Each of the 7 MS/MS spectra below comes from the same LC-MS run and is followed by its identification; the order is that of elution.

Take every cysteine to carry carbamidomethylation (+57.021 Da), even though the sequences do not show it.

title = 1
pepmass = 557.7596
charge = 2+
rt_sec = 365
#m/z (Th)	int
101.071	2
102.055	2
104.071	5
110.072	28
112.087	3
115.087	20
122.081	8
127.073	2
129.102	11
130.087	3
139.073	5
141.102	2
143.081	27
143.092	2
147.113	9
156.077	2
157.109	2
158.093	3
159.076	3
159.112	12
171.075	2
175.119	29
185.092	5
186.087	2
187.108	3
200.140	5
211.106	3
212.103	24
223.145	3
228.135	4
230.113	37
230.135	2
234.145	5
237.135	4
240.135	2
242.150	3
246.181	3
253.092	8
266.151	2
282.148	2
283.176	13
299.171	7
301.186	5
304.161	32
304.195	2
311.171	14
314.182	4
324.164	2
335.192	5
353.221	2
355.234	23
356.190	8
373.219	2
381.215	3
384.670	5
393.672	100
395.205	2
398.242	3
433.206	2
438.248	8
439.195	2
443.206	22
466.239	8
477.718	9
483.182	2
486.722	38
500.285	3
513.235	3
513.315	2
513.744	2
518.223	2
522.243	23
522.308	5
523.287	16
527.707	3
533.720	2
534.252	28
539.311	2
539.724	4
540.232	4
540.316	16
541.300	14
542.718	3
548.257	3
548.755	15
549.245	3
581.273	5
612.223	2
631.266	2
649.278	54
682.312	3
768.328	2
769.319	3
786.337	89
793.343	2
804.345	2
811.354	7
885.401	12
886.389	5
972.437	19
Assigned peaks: 175.12 is y1 +R | 304.16 is y2 +E | 433.21 is y3 +E | 534.25 is y4 +T | 649.28 is y5 +D | 786.34 is y6 +H | 393.67 is y6++ | 885.40 is y7 +V | 443.21 is y7++ | 972.44 is y8 +S | 486.72 is y8++ | 522.24 is y9++ +A | 143.08 is b2 +AA | 230.11 is b3 +S | 466.24 is b5 +VH | 581.27 is b6 +D | 682.31 is b7 +T | 811.35 is b8 +E | 157.11 is y1-H2O | 158.09 is y1-NH3 | 631.27 is y5-H2O | 768.33 is y6-H2O | 384.67 is y6-H2O++ | 477.72 is y8-H2O++ | 513.24 is y9-H2O++ | 212.10 is b3-H2O | 311.17 is b4-H2O | 793.34 is b8-H2O | 115.09 is a2 | 438.25 is a5 | 548.76 is p-H2O++ | 549.25 is p-NH3++ | 159.08 is internal-AS | 159.11 is internal-SV-CO | 187.11 is internal-SV | 237.14 is internal-VH | 253.09 is internal-HD | 324.16 is internal-SVH | 395.21 is internal-ASVH | 439.20 is internal-SVHD | 483.18 is internal-HDTE | 102.06 is imm. E | 110.07 is imm. H | 112.09 is imm. R-NH3
Ranked matches: {"AASVHDTEER": "99%"}

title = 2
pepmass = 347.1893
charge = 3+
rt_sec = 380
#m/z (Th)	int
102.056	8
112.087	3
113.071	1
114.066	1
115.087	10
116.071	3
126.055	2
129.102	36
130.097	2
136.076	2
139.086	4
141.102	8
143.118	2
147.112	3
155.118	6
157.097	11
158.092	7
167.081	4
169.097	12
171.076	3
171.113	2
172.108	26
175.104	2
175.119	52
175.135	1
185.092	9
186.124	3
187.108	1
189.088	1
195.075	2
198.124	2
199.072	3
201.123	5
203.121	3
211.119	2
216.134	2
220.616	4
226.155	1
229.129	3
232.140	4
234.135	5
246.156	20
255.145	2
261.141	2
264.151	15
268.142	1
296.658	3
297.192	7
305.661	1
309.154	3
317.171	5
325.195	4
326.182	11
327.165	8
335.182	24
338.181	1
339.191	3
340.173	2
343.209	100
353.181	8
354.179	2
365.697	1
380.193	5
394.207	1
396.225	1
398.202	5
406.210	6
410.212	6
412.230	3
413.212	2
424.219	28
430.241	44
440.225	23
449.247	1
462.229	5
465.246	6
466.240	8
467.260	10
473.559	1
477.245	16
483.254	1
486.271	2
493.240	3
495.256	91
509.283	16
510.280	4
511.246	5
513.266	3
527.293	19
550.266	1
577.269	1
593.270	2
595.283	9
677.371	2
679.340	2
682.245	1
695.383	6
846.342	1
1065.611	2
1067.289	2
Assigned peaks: 175.12 is y1 +R | 246.16 is y2 +A | 343.21 is y3 +P | 172.11 is y3++ | 430.24 is y4 +S | 527.29 is y5 +P | 264.15 is y5++ | 695.38 is y7 +PA | 513.27 is b5 | 305.66 is b6++ +P | 158.09 is y1-NH3 | 229.13 is y2-NH3 | 325.20 is y3-H2O | 326.18 is y3-NH3 | 412.23 is y4-H2O | 413.21 is y4-NH3 | 509.28 is y5-H2O | 255.15 is y5-H2O++ | 677.37 is y7-H2O | 339.19 is y7-H2O++ | 199.07 is b2-H2O | 327.17 is b3-H2O | 424.22 is b4-H2O | 495.26 is b5-H2O | 296.66 is b6-H2O++ | 679.34 is b7-H2O | 340.17 is b7-H2O++ | 102.06 is a1 | 189.09 is a2 | 141.10 is internal-PA-CO | 157.10 is internal-PS-CO | 167.08 is internal-PS-H2O | 169.10 is internal-PA | 185.09 is internal-PS | 198.12 is internal-SK-H2O | 216.13 is internal-SK | 226.16 is internal-KP | 297.19 is internal-KPA | 353.18 is internal-PAPS | 112.09 is imm. R-NH3
Ranked matches: {"ESKPAPSPAR": "99%"}

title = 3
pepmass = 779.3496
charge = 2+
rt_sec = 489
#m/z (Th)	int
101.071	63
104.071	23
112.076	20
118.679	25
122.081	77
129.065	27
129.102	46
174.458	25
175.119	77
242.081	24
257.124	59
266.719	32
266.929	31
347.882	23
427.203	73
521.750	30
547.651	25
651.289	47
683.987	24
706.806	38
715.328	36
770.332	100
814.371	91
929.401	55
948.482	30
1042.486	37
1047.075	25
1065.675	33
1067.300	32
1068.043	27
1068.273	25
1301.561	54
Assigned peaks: 175.12 is y1 +R | 427.20 is y3 +HD | 814.37 is y7 | 929.40 is y8 +D | 1042.49 is y9 +L | 521.75 is y9++ | 1301.56 is y12 +SGD | 651.29 is y12++ | 129.07 is b2 +GA | 257.12 is b3 +Q | 706.81 is y13-NH3++ | 101.07 is a2 | 770.33 is p-H2O++
Ranked matches: {"GAQSGDLDGSKDHDR": "99%"}

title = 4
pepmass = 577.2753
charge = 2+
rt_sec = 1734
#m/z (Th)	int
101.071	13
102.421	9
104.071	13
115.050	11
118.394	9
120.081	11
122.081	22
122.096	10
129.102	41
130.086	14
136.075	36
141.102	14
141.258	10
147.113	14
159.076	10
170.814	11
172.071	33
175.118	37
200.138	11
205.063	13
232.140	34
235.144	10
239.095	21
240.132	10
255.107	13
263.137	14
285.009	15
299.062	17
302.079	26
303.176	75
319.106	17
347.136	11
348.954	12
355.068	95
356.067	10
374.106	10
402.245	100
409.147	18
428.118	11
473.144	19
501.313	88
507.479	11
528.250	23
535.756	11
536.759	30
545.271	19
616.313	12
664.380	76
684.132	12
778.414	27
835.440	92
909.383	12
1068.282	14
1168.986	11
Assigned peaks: 175.12 is y1 +R | 232.14 is y2 +G | 303.18 is y3 +A | 402.25 is y4 +V | 501.31 is y5 +V | 664.38 is y6 +Y | 778.41 is y7 +N | 835.44 is y8 +G | 172.07 is b2 +GN | 319.11 is b3 +M(ox) | 255.11 is b3-CH4SO | 302.08 is b3-NH3 | 473.14 is b5-NH3 | 545.27 is p-CH4SO++ | 205.06 is internal-M(ox)G | 235.14 is internal-YV-CO | 263.14 is internal-YV | 136.08 is imm. Y
Ranked matches: {"GNM(ox)GNYVVAGR": "99%"}

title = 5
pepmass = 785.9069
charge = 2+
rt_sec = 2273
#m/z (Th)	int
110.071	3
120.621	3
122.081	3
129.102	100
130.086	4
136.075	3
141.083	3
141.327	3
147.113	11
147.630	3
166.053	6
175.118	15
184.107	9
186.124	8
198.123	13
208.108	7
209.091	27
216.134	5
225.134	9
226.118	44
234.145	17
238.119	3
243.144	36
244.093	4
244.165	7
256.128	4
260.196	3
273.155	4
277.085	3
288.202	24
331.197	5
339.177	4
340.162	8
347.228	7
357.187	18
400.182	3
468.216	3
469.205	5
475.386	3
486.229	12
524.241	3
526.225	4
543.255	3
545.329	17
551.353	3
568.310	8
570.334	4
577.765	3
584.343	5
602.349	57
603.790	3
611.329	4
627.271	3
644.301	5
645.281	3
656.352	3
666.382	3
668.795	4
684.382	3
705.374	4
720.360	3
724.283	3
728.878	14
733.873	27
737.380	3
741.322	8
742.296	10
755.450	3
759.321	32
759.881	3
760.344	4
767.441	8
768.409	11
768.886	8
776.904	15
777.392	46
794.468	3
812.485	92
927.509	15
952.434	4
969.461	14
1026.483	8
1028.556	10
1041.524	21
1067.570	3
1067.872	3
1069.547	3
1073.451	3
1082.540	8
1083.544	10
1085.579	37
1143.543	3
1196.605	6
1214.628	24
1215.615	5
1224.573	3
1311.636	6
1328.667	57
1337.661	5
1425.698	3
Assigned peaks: 147.11 is y1 +K | 234.15 is y2 +S | 347.23 is y3 +L | 545.33 is y5 +PT | 602.35 is y6 +G | 812.49 is y8 +PI | 927.51 is y9 +D | 1028.56 is y10 +T | 1085.58 is y11 +G | 1214.63 is y12 +E | 1328.67 is y13 +N | 728.88 is y14++ +K | 243.14 is b2 +NK | 357.19 is b3 +N | 486.23 is b4 +E | 543.26 is b5 +G | 644.30 is b6 +T | 759.32 is b7 +D | 969.46 is b9 +PI | 1026.48 is b10 +G | 1224.57 is b12 +PT | 1337.66 is b13 +L | 129.10 is y1-H2O | 130.09 is y1-NH3 | 216.13 is y2-H2O | 584.34 is y6-H2O | 794.47 is y8-H2O | 1067.57 is y11-H2O | 1196.61 is y12-H2O | 1311.64 is y13-NH3 | 225.13 is b2-H2O | 226.12 is b2-NH3 | 339.18 is b3-H2O | 340.16 is b3-NH3 | 468.22 is b4-H2O | 469.21 is b4-NH3 | 526.23 is b5-NH3 | 627.27 is b6-NH3 | 742.30 is b7-NH3 | 952.43 is b9-NH3 | 603.79 is b12-H2O++ | 776.90 is p-H2O++ | 777.39 is p-NH3++ | 238.12 is internal-GPT-H2O | 244.09 is internal-NE | 256.13 is internal-GPT
Ranked matches: {"NKNEGTDPIGPTLSK": "99%"}

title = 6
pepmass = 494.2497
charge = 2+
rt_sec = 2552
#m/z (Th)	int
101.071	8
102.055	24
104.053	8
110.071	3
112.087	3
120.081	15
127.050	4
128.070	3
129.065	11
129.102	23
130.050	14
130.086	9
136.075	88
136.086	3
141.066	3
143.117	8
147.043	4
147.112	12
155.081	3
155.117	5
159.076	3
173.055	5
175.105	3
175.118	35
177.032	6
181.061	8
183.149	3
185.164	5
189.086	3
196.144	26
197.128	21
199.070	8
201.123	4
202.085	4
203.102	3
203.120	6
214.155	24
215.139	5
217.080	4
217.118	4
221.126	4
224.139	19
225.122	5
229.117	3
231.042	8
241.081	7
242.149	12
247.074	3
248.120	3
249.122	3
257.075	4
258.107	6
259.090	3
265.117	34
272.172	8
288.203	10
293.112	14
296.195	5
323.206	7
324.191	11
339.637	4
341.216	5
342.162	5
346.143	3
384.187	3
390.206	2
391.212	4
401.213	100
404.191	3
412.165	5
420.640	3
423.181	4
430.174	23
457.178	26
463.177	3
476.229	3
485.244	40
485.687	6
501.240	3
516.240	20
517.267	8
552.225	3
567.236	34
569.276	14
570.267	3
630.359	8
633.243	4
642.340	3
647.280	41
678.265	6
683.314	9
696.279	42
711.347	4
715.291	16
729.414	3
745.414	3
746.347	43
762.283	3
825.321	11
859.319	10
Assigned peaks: 175.12 is y1 +R | 401.21 is y3 +PE | 516.24 is y4 +D | 647.28 is y5 +M | 746.35 is y6 +V | 242.15 is b2 +QL | 341.22 is b3 +V | 384.19 is y3-NH3 | 224.14 is b2-H2O | 225.12 is b2-NH3 | 323.21 is b3-H2O | 324.19 is b3-NH3 | 569.28 is b5-H2O | 101.07 is a1 | 214.16 is a2 | 485.24 is p-H2O++ | 346.14 is internal-VMD | 102.06 is imm. E | 104.05 is imm. M | 112.09 is imm. R-NH3
Ranked matches: {"QLVMDPER": "99%"}

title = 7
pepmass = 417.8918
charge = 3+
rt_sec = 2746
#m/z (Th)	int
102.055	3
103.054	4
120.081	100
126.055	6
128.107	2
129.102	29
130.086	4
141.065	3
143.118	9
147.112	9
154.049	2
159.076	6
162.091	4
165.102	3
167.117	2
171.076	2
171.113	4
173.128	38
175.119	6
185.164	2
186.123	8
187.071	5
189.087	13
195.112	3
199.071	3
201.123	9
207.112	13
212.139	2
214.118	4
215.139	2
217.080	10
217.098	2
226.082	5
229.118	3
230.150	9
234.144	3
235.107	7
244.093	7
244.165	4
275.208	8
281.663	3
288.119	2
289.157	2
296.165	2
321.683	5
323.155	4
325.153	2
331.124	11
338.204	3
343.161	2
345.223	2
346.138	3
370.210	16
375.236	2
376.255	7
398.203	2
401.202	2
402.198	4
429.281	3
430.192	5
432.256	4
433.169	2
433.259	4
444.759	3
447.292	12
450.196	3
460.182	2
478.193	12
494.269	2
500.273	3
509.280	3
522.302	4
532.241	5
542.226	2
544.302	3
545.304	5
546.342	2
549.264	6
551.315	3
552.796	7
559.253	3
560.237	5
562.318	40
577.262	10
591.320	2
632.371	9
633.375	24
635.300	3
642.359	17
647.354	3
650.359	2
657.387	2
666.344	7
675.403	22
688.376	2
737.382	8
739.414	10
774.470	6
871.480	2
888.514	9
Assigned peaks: 147.11 is y1 +K | 275.21 is y2 +K | 376.26 is y3 +T | 447.29 is y4 +A | 562.32 is y5 +D | 281.66 is y5++ | 675.40 is y6 +L | 338.20 is y6++ | 774.47 is y7 +V | 888.51 is y8 +N | 444.76 is y8++ | 509.28 is y9++ +E | 552.80 is y10++ +S | 235.11 is b2 +FS | 478.19 is b4 +EN | 577.26 is b5 +V | 129.10 is y1-H2O | 130.09 is y1-NH3 | 429.28 is y4-H2O | 544.30 is y5-H2O | 657.39 is y6-H2O | 871.48 is y8-NH3 | 500.27 is y9-H2O++ | 217.10 is b2-H2O | 346.14 is b3-H2O | 460.18 is b4-H2O | 559.25 is b5-H2O | 560.24 is b5-NH3 | 207.11 is a2 | 450.20 is a4 | 549.26 is a5 | 159.08 is internal-DA-CO | 186.12 is internal-NV-CO | 187.07 is internal-DA | 189.09 is internal-SE-CO | 199.07 is internal-SE-H2O | 201.12 is internal-LD-CO | 212.14 is internal-TK-H2O | 214.12 is internal-NV | 217.08 is internal-SE | 226.08 is internal-EN-H2O | 229.12 is internal-LD | 230.15 is internal-TK | 244.09 is internal-EN | 288.12 is internal-DAT | 331.12 is internal-SEN | 343.16 is internal-ENV | 401.20 is internal-LDAT | 430.19 is internal-SENV | 102.06 is imm. E | 120.08 is imm. F
Ranked matches: {"FSENVLDATKK": "99%"}

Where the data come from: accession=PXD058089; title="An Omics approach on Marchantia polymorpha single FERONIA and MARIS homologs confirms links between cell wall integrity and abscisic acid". Derived from Marchantia polymorpha. Sample conditions: run type: fraction series; material: thallus with rhizoids; pooled conditions: Tak-1, Tak-2, Mpfer-1, Mpmri-1; extract: strong cation exchange fractionation; fraction: SCX fraction 6. The protease here was trypsin. Fragmentation: HCD; instrument: Q Exactive Plus.